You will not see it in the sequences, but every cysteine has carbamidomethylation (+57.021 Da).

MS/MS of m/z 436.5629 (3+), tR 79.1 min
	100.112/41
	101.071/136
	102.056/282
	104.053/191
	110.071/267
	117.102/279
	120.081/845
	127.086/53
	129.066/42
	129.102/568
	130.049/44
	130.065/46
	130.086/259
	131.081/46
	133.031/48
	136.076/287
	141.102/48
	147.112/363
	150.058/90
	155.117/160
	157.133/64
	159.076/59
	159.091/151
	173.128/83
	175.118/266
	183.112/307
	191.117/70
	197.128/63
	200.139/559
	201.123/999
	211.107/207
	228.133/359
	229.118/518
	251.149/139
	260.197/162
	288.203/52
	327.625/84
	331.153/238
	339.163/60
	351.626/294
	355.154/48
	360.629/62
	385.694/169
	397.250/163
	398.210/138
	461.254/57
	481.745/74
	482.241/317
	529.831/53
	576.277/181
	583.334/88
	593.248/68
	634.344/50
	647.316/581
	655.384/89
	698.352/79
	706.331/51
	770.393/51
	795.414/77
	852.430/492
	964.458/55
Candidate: VEVQGPDWHLK (99%)
Mods: none
Intensity explained: 45%
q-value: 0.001
Protein: Neuroblast differentiation-associated protein AHNAK (AHNAK, Q09666)
Measured neutral mass: 1306.667 Da
Fragment ions:
m/z 101.071: imm. Q
m/z 102.056: imm. E
m/z 110.071: imm. H
m/z 129.102: y1-H2O
m/z 130.086: y1-NH3
m/z 147.112: y1
m/z 159.091: imm. W
m/z 201.123: a2
m/z 211.107: b2-H2O
m/z 229.118: b2
m/z 260.197: y2
m/z 397.250: y3
m/z 398.210: y6²⁺
m/z 481.745: y8-H2O²⁺
m/z 482.241: y8-NH3²⁺
m/z 583.334: y4
m/z 795.414: y6
m/z 852.430: y7

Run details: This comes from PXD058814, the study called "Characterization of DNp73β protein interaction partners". The sample was prepared from Homo sapiens. Co-IP eluted from Sepharose beads in SDS/DTT; reduction, alkylation, SP3 bead clean-up and overnight trypsin digestion; peptides separated on Ultimate 3000 nanoLC and analysed by data-dependent acquisition on Q Exactive instruments. Experimental condition: strain: Saos-2; material: cells; genotype: adenoviral overexpression of DNp73beta; extract: co-immunoprecipitate. The digestion used trypsin. Instrument: Q Exactive HF; fragmentation: HCD.